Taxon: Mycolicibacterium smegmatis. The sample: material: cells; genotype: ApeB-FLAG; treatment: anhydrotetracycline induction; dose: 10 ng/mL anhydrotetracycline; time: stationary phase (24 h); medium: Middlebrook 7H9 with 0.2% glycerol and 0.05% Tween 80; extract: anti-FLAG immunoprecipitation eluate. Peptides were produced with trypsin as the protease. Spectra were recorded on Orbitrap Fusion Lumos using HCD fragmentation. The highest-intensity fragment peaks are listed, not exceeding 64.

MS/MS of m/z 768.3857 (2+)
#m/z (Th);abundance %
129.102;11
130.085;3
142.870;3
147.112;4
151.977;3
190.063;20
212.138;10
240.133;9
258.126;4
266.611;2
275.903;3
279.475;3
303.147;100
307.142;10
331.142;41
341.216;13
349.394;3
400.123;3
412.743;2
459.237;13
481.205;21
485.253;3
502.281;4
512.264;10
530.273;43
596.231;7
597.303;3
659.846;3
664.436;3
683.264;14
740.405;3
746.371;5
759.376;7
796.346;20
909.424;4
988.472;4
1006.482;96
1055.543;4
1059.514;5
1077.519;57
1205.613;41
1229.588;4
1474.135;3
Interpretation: (+57.02)-C(+57.02)LKAPILSDSSC(+57.02)K
Certainty: 90%
Theoretical neutral mass: 1534.7484 Da | Error: +5.5 ppm | Explained intensity: 88% | Bonds covered: 11 of 12 | Protein match: Serine protease 1 (PRSS1, P00760) | Taxon: Bos taurus | Measured neutral mass: 1534.757 Da
Assignments:
147.11,y1
307.14,y2
481.21,y4
596.23,y5
683.26,y6
796.35,y7
909.42,y8
1006.48,y9
1077.52,y10
1205.61,y11
659.85,y12(2+)
331.14,b2
459.24,b3
530.27,b4
740.41,b6
1055.54,b9
129.10,y1-H2O
130.09,y1-NH3
988.47,y9-H2O
1059.51,y10-H2O
512.26,b4-H2O
190.06,a1
303.15,a2
502.28,a4
759.38,parent-H2O(2+)